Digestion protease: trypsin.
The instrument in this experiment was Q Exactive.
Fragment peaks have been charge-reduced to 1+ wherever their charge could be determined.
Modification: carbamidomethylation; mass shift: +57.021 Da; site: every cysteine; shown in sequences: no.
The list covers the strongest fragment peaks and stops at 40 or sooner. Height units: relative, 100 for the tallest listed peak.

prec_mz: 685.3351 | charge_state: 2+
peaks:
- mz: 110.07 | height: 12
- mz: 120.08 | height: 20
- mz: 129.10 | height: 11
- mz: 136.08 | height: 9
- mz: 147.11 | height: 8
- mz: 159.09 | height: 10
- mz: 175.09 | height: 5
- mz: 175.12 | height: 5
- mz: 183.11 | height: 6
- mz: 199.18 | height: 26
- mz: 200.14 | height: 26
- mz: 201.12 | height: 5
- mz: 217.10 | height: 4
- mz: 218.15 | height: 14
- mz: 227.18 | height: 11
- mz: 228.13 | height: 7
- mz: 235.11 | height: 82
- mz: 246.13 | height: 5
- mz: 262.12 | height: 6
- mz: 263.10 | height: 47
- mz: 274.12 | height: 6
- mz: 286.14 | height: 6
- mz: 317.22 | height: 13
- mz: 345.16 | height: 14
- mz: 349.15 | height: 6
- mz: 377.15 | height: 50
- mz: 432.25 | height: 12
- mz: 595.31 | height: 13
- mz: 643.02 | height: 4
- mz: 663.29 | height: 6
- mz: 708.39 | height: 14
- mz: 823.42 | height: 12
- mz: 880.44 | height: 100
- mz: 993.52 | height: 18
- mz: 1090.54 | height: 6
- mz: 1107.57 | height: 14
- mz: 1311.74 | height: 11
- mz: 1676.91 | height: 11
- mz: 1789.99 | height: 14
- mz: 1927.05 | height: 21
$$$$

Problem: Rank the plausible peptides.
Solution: DFNIGDLYDVAK, firm, 99%

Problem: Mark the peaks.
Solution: 120.08 -> F immonium | 129.10 -> y1-18 | 136.08 -> Y immonium | 147.11 -> y1 | 200.14 -> y2-18 | 201.12 -> y2-17 | 218.15 -> y2 | 228.13 -> int NI | 235.11 -> a2 | 262.12 -> int FN | 263.10 -> b2 | 286.14 -> int IGD | 317.22 -> y3 | 349.15 -> a3 | 377.15 -> b3 | 432.25 -> y4 | 595.31 -> y5 | 708.39 -> y6 | 823.42 -> y7 | 880.44 -> y8 | 993.52 -> y9 | 1090.54 -> y10-17 | 1107.57 -> y10

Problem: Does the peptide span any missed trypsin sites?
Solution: The peptide contains none.

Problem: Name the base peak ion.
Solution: m/z 880.44 = y8; the last 8 residues (GDLYDVAK), charge 1+.

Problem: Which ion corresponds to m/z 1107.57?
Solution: The identity of the m/z 1107.57 peak is y10: the last 10 residues (NIGDLYDVAK), charge 1+.